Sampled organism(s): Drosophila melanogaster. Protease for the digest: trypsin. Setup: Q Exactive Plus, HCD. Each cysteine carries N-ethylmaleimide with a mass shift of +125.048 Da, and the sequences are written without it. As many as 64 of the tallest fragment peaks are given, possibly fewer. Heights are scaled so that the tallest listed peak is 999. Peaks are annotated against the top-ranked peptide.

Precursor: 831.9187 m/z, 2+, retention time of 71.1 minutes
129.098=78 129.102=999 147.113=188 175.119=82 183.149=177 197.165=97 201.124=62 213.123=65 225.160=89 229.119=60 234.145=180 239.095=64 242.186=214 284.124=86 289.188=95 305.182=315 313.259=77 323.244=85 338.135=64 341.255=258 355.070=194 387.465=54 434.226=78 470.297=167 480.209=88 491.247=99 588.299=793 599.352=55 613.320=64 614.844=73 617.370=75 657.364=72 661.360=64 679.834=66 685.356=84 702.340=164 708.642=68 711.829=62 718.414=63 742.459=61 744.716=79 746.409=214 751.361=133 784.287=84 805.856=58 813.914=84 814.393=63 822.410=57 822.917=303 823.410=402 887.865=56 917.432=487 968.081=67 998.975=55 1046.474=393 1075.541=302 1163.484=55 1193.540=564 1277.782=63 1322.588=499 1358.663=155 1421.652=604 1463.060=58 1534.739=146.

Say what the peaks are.
y1-H2O = 129.102; y1 = 147.113; int VE-CO = 201.124; b2-NH3 = 225.160; int VE = 229.119; y2 = 234.145; b2 = 242.186; int PGE = 284.124; y3 = 305.182; a3 = 313.259; b3-H2O = 323.244; b3 = 341.255; y4 = 434.226; b4 = 470.297; y5 = 491.247; y6 = 588.299; b5-H2O = 599.352; b5 = 617.370; b12 2+ = 679.834; y7 = 702.340; a6 = 718.414; b6 = 746.409; p-H2O 2+ = 822.917; p-NH3 2+ = 823.410; y9 = 917.432; y10 = 1046.474; b9 = 1075.541; y11 = 1193.540; y12 = 1322.588; b12 = 1358.663; y13 = 1421.652; y14 = 1534.739

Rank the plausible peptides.
KIVEFESQNPGEASK
ID confidence: 0.99

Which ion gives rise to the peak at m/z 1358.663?
The peak at m/z 1358.663 is b12: the first 12 residues (KIVEFESQNPGE), charge 1+.

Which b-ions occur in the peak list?
b2, b3, b4, b5, b6, b9 and b12.

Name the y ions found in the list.
y1, y2, y3, y4, y5, y6, y7, y9, y10, y11, y12, y13 and y14.